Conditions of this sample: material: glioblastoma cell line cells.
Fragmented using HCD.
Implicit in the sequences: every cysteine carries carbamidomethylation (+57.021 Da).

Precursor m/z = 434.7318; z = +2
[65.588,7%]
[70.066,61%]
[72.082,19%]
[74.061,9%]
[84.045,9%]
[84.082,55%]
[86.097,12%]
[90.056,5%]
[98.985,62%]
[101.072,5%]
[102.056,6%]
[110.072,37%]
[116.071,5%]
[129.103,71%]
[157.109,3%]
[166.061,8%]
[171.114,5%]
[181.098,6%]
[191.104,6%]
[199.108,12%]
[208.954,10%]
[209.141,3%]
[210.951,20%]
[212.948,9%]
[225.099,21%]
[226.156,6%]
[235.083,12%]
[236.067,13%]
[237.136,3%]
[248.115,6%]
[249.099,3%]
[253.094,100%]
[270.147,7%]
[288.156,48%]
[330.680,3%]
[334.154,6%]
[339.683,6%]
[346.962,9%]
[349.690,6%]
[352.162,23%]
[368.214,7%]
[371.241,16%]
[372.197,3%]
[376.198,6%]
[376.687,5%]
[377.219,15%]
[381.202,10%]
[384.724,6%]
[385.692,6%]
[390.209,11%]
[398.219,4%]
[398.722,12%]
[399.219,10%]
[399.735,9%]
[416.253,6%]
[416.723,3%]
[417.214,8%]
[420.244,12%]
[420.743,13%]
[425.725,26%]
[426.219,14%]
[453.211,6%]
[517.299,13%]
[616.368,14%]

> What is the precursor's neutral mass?
Subtract 1.00728 from the m/z and multiply the result by 2: 867.449 Da.

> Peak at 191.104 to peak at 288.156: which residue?
With a residue mass of 97.053, proline (P) matches the gap of 97.052.

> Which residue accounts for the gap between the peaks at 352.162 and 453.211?
The observed gap, 101.049, agrees with the residue mass of threonine (T), 101.048.

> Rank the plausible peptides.
DHVTKPTA
Match probability: 99%

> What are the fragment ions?
P immonium: 70.066
V immonium: 72.082
T immonium: 74.061
K-NH3 immonium: 84.082
y1: 90.056
H immonium: 110.072
internal PT-CO: 171.114
internal PT-H2O: 181.098
y2: 191.104
internal PT: 199.108
internal HV-CO: 209.141
a2: 225.099
internal KP: 226.156
b2-H2O: 235.083
internal HV: 237.136
b2: 253.094
y3-H2O: 270.147
y3: 288.156
b6-H2O++: 330.680
b3-H2O: 334.154
b6++: 339.683
b3: 352.162
y7-H2O++: 368.214
y7++: 377.219
b7-H2O++: 381.202
b7++: 390.209
y4: 416.253
p-H2O++: 425.725
p-NH3++: 426.219
b4: 453.211
y5: 517.299
y6: 616.368

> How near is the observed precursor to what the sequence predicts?
Calc. m/z 434.7298, error +4.6 ppm.

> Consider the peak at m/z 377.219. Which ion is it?
The ion observed at m/z 377.219 is y7++. It represents the last 7 residues (HVTKPTA), charge 2+.

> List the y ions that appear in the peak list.
y1, y2, y3, y4, y5, y6 and y7.

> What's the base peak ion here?
The ion b2 accounts for m/z 253.094: the first 2 residues (DH), charge 1+.